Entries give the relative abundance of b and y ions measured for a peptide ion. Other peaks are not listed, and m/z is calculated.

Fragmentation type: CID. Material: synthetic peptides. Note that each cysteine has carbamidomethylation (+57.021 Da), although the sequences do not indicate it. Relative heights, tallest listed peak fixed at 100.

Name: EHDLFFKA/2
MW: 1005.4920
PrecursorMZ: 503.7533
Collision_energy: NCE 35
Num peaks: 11
218.150 3 y2
267.109 1 b2
365.218 2 y3
382.136 1 b3
439.232 2 y7++
459.229 7 b7++
495.220 100 b4
512.287 3 y4
625.371 2 y5
740.398 4 y6
789.357 3 b6

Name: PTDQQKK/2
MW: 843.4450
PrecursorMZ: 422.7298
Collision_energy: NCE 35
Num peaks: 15
147.113 36 y1
199.108 32 b2
266.166 5 y4++
275.208 9 y2
314.135 50 b3
323.680 9 y5++
349.677 16 b6++
374.203 39 y6++
403.266 36 y3
442.193 14 b4
531.325 57 y4
570.252 50 b5
646.352 100 y5
698.347 73 b6
747.400 61 y6

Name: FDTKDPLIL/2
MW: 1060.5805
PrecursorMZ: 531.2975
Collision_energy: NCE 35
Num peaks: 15
245.186 11 y2
263.103 7 b2
364.150 1 b3
400.250 4 y7++
409.208 5 b7++
455.323 4 y4
457.763 9 y8++
465.750 100 b8++
492.245 1 b4
570.350 1 y5
607.272 4 b5
698.445 2 y6
799.492 17 y7
817.409 43 b7
930.493 21 b8

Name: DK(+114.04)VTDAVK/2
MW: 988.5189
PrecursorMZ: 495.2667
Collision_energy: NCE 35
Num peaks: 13
147.113 4 y1
246.181 3 y2
317.218 15 y3
358.172 21 b2
432.245 9 y4
437.753 42 y7++
457.241 28 b3
533.293 49 y5
558.288 4 b4
632.361 100 y6
673.315 8 b5
744.352 3 b6
843.421 16 b7

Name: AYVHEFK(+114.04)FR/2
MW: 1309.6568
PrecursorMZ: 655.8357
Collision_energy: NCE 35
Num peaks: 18
235.108 8 b2
300.642 1 b5++
322.187 6 y2
334.176 1 b3
471.235 17 b4
489.251 100 y6++
538.785 48 y7++
564.325 14 y3
568.780 1 b8++
600.278 21 b5
620.317 7 y8++
711.394 48 y4
747.346 6 b6
840.436 56 y5
977.495 36 y6
989.484 6 b7
1076.564 5 y7
1136.552 4 b8